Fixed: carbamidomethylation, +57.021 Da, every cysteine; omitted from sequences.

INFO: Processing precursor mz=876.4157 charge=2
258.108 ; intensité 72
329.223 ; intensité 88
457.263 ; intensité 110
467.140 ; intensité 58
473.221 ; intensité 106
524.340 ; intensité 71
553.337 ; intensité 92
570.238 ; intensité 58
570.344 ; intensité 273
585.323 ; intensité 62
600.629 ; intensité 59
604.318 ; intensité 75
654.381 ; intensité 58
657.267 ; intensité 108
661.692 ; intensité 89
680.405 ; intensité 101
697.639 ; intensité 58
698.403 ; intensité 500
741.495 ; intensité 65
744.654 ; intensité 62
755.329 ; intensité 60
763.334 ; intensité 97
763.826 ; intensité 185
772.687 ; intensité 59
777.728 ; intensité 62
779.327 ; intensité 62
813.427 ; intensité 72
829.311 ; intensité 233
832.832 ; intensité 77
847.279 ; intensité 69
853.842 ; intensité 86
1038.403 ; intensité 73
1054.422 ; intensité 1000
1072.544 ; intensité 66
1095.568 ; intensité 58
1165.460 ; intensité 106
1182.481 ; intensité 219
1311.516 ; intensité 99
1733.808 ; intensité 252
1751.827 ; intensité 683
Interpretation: LLTLEQPQGDSM(ox)M(ox)TR
Posterior probability: 99%
Close rivals: none in contention
Mods: oxidation on M12 and oxidation on M13
Error: -3.5 ppm
Explained intensity: 64%
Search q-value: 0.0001
Protein match: COMTD1 protein (COMTD1, A4IFU3)
Residues: 74-88
Species: Bos taurus
Observed mass: 1750.817 Da
Interpreted peaks:
258.11	int(EQ)
457.26	int(LTLE)
570.24	y4
570.34	b5
657.27	y5
680.41	b6-H2O
698.40	b6
763.33	y13++
829.31	y7
1054.42	y9
1095.57	b10
1165.46	y10-NH3
1182.48	y10
1311.52	y11
1751.83	p

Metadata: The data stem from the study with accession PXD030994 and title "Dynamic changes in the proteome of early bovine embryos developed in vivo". The material is from Bos taurus. Conditions of this sample: strain: Holstein (donor dams); material: pooled embryos; setting: developed in vivo; time: blastocyst. Protease: trypsin. Note that the instrument was timsTOF Pro.